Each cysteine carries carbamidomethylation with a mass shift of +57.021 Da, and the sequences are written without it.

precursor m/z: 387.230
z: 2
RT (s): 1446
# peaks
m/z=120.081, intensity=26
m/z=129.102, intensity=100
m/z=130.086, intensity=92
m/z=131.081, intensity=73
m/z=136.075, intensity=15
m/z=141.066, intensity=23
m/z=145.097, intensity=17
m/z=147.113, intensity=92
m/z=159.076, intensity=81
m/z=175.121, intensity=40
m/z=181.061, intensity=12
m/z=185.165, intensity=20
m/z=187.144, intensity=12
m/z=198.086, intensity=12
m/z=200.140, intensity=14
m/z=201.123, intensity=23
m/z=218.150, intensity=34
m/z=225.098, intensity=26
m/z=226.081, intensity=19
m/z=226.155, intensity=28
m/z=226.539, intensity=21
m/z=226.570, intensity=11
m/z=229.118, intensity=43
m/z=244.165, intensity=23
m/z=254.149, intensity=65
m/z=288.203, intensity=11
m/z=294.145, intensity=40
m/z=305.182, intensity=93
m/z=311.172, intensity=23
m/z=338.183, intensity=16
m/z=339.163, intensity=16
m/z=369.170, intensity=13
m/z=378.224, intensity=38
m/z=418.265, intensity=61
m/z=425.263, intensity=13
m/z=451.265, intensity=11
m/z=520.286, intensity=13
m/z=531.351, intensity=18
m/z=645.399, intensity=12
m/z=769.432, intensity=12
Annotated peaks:
147.11,y1
218.15,y2
305.18,y3
418.27,y4
531.35,y5
645.40,y6
129.10,y1-H2O
130.09,y1-NH3
200.14,y2-H2O
201.12,y2-NH3
225.10,b2-H2O
226.08,b2-NH3
338.18,b3-H2O
339.16,b3-NH3
451.27,b4-H2O
378.22,precursor-H2O^2
131.08,SA-CO internal
141.07,SA-H2O internal
159.08,SA internal
First choice: QNILSAK
Chance of being right: 99%
PTMs: none
Molecular formula: C33H60N10O11
Protein match: Phosphate-binding protein (Ferpe_1794, H9UEA4)
Position in protein: 219-225
Taxon: Fervidobacterium pennivorans
Observed mass: 772.445 Da

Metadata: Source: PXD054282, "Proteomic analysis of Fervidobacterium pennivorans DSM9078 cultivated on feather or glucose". Species: Fervidobacterium pennivorans DSM 9078. Sample conditions: strain: DSM 9078; genome: CP003260. Protein digestion was performed with trypsin. The spectra were recorded on Orbitrap Exploris 480.